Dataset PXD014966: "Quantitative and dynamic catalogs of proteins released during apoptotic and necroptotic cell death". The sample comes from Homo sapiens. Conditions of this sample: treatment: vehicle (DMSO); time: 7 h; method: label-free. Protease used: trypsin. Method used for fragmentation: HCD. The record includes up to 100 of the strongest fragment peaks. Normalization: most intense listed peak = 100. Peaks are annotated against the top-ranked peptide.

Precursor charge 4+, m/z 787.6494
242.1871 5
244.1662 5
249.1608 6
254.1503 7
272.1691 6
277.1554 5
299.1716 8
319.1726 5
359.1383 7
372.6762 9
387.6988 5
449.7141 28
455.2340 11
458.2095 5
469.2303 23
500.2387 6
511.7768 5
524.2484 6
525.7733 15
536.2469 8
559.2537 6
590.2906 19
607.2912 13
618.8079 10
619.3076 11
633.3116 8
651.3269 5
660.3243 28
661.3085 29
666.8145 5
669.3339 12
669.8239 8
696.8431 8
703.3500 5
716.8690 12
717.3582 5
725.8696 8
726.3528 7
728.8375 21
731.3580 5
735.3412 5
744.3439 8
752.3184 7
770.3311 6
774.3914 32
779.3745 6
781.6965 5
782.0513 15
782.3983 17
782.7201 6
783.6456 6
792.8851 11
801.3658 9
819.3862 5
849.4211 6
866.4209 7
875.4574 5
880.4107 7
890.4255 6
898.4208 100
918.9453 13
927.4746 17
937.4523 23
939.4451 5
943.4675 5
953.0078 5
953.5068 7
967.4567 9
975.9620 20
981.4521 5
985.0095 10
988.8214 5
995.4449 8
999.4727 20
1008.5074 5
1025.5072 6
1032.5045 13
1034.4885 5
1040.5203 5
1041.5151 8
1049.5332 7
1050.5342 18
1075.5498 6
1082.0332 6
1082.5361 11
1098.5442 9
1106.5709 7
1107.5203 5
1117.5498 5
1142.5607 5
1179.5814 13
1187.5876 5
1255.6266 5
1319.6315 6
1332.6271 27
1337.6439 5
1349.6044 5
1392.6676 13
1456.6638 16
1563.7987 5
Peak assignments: 898.4208 is y8 | 774.3914 is b7 | 661.3085 is b6 | 449.7141 is y8^2 | 660.3243 is b12-H2O^2 | 937.4523 is b8 | 469.2303 is b8^2 | 728.8375 is y13^2 | 999.4727 is y9 | 590.2906 is b10^2 | 1050.5342 is b9 | 782.3983 is b14^2 | 1456.6638 is y13 | 525.7733 is b9^2 | 607.2912 is y5 | 1179.5814 is b10 | 1392.6676 is y13-CH4SO | 669.3339 is b12^2 | 716.8690 is b13-H2O^2 | 792.8851 is y14^2 | 619.3076 is b11^2 iso1 | 618.8079 is b11^2 | 985.0095 is y18^2 | 801.3658 is y7 | 372.6762 is y6^2 | 1098.5442 is y10 | 696.8431 is y13-CH4SO^2 | 744.3439 is y6 | 725.8696 is b13^2 | 633.3116 is a6 | 536.2469 is y4 | 880.4107 is y8-H2O | 1049.5332 is y19^2 | 359.1383 is internal PNM(+15.99) | 953.5068 is y18-CH4SO^2 iso1 | 254.1503 is b3-H2O | 524.2484 is b5 | 1319.6315 is b12-H2O | 849.4211 is y15^2 | 500.2387 is y9^2 | 249.1608 is internal IY-CO | 559.2537 is internal PNM(+15.99)VT | 1025.5072 is b18^2 | 1040.5203 is y19-H2O^2 | 1187.5876 is y21^2 | 277.1554 is internal IY | 1337.6439 is b12 | 981.4521 is y9-H2O | 242.1871 is internal LK | 875.4574 is y23^3 | 953.0078 is y18-CH4SO^2 | 387.6988 is b7^2 | 1563.7987 is b14 | 244.1662 is a3 | 458.2095 is internal PNM(+15.99)V
What it could be: {"ALSDHHIYLEGTLLKPNM(+15.99)VTPGHAC(+57.02)TQK": "99%"}
PTMs: oxidation on M18 and carbamidomethylation on C25
Chemical formula: C137H219N39O42S2
Monoisotopic mass: 3146.5641 Da
Intensity explained: 67%
Backbone bonds with an ion: 18 of 27
Observed mass: 3146.568 Da
Residues the ladder does not order: A1-H5, P16-M18, C25-K28